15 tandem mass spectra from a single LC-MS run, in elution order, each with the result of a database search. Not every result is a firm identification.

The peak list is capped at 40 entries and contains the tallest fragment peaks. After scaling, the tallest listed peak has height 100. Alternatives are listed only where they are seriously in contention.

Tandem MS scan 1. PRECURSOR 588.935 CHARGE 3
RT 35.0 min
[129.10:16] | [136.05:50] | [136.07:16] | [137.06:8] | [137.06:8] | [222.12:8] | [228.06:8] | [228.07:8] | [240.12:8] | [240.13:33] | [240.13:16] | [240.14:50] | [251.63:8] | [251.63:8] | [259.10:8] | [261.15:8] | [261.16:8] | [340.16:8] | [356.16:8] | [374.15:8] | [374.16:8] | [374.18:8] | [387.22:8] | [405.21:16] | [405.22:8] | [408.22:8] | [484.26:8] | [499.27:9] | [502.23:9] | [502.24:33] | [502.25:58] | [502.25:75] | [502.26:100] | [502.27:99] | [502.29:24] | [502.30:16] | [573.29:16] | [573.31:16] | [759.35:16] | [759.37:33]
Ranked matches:
#1 EKPATS[Phospho]PSGADAAPGSGGK | 65%
#2 EKPAT[Phospho]SPSGADAAPGSGGK | 15%
#3 EKPATSPS[Phospho]GADAAPGSGGK | 10%
These differ only in where the modification sits.
Assignments, taking the likeliest candidate:
y6 502.26
b2-H2O 240.13
y5 405.21
y7 573.29
y9 759.35
y3 261.16
b4-H2O 408.22

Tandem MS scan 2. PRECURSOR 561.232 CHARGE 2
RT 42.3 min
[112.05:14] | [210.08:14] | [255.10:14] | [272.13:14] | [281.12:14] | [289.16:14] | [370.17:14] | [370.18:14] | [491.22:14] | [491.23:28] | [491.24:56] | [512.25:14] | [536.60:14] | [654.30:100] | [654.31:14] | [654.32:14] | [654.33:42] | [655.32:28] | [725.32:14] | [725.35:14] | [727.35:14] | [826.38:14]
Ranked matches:
#1 AGS[Phospho]TAYAMGGR | 95%
Assignments:
y6 654.30
y5 491.24
y3-NH3 272.13
y3 289.16
b5-H3PO4 370.17
y7 725.35
y8 826.38

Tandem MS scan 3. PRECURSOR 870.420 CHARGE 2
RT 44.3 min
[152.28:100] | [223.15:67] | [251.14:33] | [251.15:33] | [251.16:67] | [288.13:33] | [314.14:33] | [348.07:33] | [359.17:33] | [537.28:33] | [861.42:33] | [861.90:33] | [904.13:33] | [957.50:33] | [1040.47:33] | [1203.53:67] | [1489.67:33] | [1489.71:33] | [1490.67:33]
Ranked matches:
#1 HLSQAYNSSVGGYNSR | 60%
Assignments:
a2 223.15
y11 1203.53
b2 251.15
y3-NH3 359.17
b5 537.28
precursor-H2O²⁺ 861.42
precursor-NH3²⁺ 861.90
y10 1040.47
y14 1489.67
y14+i 1490.67

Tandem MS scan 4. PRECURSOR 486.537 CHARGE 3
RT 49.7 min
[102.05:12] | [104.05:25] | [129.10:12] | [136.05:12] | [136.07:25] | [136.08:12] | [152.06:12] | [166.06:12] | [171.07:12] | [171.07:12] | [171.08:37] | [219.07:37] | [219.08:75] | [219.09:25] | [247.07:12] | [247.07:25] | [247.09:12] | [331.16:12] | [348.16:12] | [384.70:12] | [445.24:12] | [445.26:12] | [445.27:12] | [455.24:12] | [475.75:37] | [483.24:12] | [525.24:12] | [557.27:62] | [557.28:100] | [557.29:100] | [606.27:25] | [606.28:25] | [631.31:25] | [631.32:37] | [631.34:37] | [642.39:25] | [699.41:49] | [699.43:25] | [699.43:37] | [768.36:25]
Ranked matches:
#1 DMYS[Phospho]IHGEQAAR | 90%
Assignments:
y10-H3PO4²⁺ 557.28
a2 219.08
y5-NH3 557.27
y9-H3PO4²⁺ 475.75
y6 631.32
immonium M 104.05
b2 247.07
y10²⁺ 606.27
y7 768.36
immonium Y 136.08
y7²⁺ 384.70
y4 445.26

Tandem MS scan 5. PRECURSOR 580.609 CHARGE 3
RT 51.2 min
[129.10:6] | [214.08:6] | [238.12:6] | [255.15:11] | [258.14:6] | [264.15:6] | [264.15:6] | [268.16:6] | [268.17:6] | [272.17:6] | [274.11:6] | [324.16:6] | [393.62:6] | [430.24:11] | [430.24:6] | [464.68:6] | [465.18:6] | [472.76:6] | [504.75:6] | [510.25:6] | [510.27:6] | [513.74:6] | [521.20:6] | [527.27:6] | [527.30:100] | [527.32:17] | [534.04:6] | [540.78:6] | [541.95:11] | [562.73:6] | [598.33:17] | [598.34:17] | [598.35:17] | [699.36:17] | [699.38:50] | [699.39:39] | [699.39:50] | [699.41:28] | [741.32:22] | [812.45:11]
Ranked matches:
#1 TS[Phospho]SSGGTAGAALTAPSAPR | 20%
#2 T[Phospho]SSSGGTAGAALTAPSAPR | 20%
#3 TSSS[Phospho]GGTAGAALTAPSAPR | 15%
#4 TSS[Phospho]SGGTAGAALTAPSAPR | 15%
These differ only in where the modification sits.
Assignments, taking the likeliest candidate:
y5 527.30
y7 699.38
y6 598.33
y8 812.45
y5²⁺ 264.15
y2 272.17
y4 430.24
y5-NH3 510.27

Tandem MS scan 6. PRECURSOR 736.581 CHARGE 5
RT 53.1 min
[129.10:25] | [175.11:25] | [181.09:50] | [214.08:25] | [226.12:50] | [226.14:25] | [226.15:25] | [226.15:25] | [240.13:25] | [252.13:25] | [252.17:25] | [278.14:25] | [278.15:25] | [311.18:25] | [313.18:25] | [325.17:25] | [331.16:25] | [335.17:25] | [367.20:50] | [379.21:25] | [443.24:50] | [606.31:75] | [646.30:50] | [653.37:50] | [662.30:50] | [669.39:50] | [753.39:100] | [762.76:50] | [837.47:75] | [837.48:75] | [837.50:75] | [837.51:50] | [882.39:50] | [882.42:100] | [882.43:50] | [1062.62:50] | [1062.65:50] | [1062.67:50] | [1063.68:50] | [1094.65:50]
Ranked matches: no reliable match

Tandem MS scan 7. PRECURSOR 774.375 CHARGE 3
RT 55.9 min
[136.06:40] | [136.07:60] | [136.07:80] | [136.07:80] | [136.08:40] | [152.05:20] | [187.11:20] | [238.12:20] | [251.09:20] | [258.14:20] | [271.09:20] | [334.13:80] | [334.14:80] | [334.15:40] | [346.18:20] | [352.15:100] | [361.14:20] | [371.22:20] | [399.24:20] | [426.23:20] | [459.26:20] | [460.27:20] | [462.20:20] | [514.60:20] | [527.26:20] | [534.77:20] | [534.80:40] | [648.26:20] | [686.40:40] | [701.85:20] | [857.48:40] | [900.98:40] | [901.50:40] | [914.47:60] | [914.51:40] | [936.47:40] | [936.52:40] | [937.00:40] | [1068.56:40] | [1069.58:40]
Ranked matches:
#1 TSYAGNARPPS[Phospho]AGPGGGGGGILGNR | 75%
#2 TS[Phospho]YAGNARPPSAGPGGGGGGILGNR | 10%
These differ only in where the modification sits.
Assignments, taking the likeliest candidate:
b3 352.15
b3-H2O 334.14
y11 914.47
immonium Y 136.08
y7 686.40
y21-H3PO4²⁺ 900.98
y22-H3PO4²⁺ 936.47
y13 1068.56
y3 346.18
y4 459.26
b5-H2O 462.20
y13²⁺ 534.77
b7-NH3 648.26
y17-H3PO4²⁺ 701.85

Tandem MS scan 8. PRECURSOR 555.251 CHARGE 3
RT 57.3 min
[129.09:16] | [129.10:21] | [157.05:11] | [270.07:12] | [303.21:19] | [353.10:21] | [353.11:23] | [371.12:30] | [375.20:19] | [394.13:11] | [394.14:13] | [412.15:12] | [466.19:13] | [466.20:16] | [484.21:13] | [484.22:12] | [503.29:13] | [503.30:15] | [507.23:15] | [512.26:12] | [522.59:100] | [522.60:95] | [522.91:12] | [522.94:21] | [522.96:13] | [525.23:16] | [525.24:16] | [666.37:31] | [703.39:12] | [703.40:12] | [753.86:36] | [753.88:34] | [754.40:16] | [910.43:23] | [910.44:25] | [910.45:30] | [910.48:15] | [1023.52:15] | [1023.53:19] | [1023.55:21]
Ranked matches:
#1 S[Phospho]SGDTLLDEYKNNK | 55%
#2 SS[Phospho]GDTLLDEYKNNK | 25%
#3 SSGDT[Phospho]LLDEYKNNK | 10%
These differ only in where the modification sits.
Assignments, taking the likeliest candidate:
precursor-H3PO4³⁺ 522.59
y5 666.37
y7 910.43
y3 375.20
y8 1023.52
y4 503.29
y8²⁺ 512.26

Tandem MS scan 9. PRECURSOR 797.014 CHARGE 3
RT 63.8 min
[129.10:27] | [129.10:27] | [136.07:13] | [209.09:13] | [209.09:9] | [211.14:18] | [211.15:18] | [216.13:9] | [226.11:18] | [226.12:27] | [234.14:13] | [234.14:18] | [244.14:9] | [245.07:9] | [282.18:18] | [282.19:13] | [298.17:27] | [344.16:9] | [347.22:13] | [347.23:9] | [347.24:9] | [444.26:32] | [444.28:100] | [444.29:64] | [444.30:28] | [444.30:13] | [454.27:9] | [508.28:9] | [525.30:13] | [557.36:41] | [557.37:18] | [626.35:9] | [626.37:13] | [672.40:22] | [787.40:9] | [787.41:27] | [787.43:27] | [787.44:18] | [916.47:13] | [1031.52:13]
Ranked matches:
#1 DKPLATYS[Phospho]DDGDDEDDLPLSK | 85%
#2 DKPLATY[Phospho]SDDGDDEDDLPLSK | 10%
These differ only in where the modification sits.
Assignments, taking the likeliest candidate:
y4 444.28
y1-H2O 129.10
b2-H2O 226.12
y7 787.41
y6 672.40
y2 234.14
int(PLA) 282.18
y5 557.37
immonium Y 136.07
y3 347.22
b5 525.30
y8 916.47
a2 216.13
b4 454.27
b5-NH3 508.28
b6 626.35

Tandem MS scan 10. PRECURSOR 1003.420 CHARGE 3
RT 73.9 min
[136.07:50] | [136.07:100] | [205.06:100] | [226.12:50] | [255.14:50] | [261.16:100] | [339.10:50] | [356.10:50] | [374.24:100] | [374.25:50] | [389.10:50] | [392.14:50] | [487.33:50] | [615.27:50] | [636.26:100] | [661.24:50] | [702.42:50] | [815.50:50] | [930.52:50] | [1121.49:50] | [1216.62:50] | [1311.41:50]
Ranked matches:
#1 GM[Oxidation]FEDEDEDEDEDYGGGGDDLNTLLNK | 90%
Assignments:
immonium Y 136.07
b2 205.06
y2 261.16
y3 374.24
y4 487.33
y6 702.42
y7 815.50
y8 930.52
y12 1216.62

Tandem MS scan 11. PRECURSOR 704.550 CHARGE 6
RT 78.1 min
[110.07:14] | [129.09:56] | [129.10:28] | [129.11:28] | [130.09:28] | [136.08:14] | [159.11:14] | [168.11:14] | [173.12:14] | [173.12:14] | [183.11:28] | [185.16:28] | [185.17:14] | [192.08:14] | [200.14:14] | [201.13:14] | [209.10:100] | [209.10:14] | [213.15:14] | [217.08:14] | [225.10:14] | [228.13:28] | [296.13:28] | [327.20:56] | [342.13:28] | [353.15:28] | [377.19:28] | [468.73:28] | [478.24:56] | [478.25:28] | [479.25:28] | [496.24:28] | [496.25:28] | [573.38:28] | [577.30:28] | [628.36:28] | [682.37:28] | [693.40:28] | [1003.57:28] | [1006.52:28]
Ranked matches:
#1 AHSVTVS[Phospho]GNTVVINIKPGSEKPEASGLRPTDIVSQLDVVK | 15%
#2 AHSVTVSGNTVVINIKPGSEKPEASGLRPTDIVS[Phospho]QLDVVK | 15%
#3 AHSVTVSGNT[Phospho]VVINIKPGSEKPEASGLRPTDIVSQLDVVK | 10%
#4 AHS[Phospho]VTVSGNTVVINIKPGSEKPEASGLRPTDIVSQLDVVK | 10%
These differ only in where the modification sits.
Assignments, taking the likeliest candidate:
int(VIN) 327.20
y1-H2O 129.10
y1-NH3 130.09
b4-H2O 377.19
b10-H3PO4²⁺ 468.73
b5-H2O 478.25
b5 496.25
b6-H2O 577.30
y19-H2O²⁺ 1003.57
immonium H 110.07
b2 209.10

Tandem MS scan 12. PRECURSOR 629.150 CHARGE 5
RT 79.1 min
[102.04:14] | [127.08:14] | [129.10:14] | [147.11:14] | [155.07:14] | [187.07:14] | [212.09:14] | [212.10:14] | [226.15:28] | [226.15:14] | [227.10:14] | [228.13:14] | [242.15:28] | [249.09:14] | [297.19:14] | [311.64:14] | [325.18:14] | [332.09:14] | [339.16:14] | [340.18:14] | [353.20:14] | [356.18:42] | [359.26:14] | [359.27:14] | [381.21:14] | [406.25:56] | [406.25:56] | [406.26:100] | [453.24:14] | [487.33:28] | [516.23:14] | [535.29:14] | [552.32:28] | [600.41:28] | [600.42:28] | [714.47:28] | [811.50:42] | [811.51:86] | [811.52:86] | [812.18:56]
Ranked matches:
#1 EGVLQAEKDFNLKEHPEIPGVPNLQVIK | 60%
Assignments:
y7²⁺ 406.26
y7 811.51
int(PNLQV) 552.32
y5 600.41
b2 187.07
y3 359.27

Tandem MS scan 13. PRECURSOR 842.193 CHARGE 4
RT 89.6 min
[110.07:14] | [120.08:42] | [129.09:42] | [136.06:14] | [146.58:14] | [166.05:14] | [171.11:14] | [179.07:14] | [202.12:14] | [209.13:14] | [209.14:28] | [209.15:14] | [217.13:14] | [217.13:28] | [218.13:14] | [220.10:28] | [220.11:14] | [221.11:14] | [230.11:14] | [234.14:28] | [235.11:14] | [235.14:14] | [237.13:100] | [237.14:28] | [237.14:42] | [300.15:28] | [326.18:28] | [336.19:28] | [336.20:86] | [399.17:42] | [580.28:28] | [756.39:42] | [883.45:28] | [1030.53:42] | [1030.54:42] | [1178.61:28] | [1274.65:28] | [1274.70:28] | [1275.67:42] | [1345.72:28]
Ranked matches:
#1 VHVEDGKPVEYQQLVAEVAPFFGGHIIGDSK | 60%
Assignments:
b3 336.20
y10 1030.53
a2 209.14
y2 234.14
b2 237.14
b5 580.28
y9 883.45
y12 1274.65
b2-H2O²⁺ 110.07

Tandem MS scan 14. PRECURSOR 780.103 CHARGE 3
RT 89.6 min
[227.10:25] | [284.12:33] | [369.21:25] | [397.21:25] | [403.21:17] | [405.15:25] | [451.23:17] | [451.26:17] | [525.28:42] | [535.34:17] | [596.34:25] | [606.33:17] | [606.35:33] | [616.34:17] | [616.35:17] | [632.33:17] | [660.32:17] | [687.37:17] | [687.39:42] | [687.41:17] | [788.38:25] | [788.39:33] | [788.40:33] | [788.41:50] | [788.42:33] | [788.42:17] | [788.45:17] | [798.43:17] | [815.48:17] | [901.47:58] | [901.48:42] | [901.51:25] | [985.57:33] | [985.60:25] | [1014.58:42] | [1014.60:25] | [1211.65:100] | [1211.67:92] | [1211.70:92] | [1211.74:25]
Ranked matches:
#1 WAM[Oxidation]LAAAGILIPEGLQANGANIK | 90%
Assignments:
y12 1211.65
b9 901.47
b3 405.15
b8 788.38
int(AM[Oxidation]LA) 403.21
y12²⁺ 606.33
y6 616.34
a6 632.33
b6 660.32
y7 687.37

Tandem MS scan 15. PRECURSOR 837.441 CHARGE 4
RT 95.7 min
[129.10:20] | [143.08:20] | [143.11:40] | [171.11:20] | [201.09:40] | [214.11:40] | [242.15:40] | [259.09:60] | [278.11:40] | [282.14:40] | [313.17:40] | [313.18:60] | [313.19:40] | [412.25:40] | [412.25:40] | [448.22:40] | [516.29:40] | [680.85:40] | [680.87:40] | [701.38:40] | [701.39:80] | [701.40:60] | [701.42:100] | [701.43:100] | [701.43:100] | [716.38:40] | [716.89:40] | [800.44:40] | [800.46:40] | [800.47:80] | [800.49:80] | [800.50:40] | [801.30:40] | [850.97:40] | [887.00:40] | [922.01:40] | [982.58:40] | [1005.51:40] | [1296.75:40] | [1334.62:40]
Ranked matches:
#1 VAINYASSAGAAEEVAAAVVAAGGEAM[Oxidation]VVGANVGKR | 60%
Assignments:
y8 800.47
y7 701.40
y14²⁺ 680.85
y15²⁺ 716.38
y18²⁺ 850.97
y20²⁺ 922.01
y10-CH4SO 982.58
b11 1005.51
b14 1334.62

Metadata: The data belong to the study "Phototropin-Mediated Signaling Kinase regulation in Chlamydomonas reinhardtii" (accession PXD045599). Sample source (organism): Chlamydomonas reinhardtii. Protease for the digest: trypsin. Data were collected on TripleTOF 5600.